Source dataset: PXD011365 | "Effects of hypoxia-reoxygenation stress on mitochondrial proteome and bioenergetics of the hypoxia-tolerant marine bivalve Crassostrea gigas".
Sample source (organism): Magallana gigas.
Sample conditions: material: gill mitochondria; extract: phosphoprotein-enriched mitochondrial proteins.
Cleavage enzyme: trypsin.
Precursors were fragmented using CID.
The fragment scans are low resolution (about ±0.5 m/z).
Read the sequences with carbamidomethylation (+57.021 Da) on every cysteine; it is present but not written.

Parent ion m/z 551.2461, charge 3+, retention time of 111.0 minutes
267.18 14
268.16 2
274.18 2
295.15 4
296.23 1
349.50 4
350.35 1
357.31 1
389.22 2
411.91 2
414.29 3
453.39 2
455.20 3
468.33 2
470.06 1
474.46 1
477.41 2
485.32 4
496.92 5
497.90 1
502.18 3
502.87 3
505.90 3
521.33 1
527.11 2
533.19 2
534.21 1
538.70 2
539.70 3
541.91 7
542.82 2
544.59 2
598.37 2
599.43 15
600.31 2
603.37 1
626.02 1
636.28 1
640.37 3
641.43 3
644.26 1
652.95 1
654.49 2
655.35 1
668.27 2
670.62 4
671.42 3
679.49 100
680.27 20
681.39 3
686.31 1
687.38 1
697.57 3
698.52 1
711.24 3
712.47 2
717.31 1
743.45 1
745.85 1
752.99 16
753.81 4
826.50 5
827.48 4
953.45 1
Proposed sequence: FFCDLFGEDSMKR
Reliability: high
Next best: -
Modifications: only the fixed ones
Error: -0.3 ppm
Bond coverage: 5 of 12
Precursor neutral mass: 1650.716 Da
Residues whose order the peaks leave open: F6-R13
Ion assignments: 485.32 y8++, 541.91 y9++, 599.43 y10++, 679.49 y11++, 752.99 y12++, 295.15 b2, 455.20 b3, 267.18 a2